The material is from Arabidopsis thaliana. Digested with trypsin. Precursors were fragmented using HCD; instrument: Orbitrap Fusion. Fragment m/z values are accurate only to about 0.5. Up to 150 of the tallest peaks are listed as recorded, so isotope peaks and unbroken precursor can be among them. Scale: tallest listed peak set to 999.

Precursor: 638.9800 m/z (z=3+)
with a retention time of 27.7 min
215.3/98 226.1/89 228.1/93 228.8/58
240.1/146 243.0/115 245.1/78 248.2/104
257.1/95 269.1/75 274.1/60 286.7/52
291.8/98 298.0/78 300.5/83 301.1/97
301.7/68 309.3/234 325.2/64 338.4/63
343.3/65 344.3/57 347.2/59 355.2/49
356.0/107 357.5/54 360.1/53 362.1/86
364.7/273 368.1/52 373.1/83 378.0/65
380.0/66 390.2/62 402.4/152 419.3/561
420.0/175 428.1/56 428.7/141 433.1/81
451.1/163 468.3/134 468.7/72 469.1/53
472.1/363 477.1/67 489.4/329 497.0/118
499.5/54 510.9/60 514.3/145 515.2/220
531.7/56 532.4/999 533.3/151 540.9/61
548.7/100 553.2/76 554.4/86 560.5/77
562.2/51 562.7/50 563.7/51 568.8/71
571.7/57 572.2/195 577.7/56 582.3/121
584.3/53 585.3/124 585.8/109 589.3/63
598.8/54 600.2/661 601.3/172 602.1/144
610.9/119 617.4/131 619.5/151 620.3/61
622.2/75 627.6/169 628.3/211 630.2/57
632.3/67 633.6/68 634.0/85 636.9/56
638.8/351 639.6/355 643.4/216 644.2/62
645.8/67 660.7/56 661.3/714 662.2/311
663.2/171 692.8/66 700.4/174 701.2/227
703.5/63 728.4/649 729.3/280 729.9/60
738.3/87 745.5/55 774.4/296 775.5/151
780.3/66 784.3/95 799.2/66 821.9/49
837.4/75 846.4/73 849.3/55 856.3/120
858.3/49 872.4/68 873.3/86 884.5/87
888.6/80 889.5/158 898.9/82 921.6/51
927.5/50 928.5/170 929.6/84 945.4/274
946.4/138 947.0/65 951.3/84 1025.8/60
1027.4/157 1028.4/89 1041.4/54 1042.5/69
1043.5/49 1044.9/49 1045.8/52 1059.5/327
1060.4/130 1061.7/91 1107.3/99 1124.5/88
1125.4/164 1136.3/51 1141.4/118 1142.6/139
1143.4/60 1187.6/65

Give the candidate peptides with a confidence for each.
* ARDEQQQNGNLELGNTK: 0.99

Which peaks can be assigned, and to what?
228.1,b2
248.2,y2
362.1,y3
364.7,b6(2+)
419.3,y4
428.7,b7(2+)
472.1,b4
514.3,b9(2+) or y5-H2O
532.4,y5
533.3,y5 isotope
600.2,b5
601.3,b5 isotope
661.3,y6
662.2,y6 isotope
728.4,b6
729.3,b6 isotope
774.4,y7
775.5,y7 isotope
856.3,b7
888.6,y8
945.4,y9
946.4,y9 isotope
1027.4,b9
1028.4,b9 isotope
1059.5,y10
1060.4,y10 isotope
1141.4,b10
1187.6,y11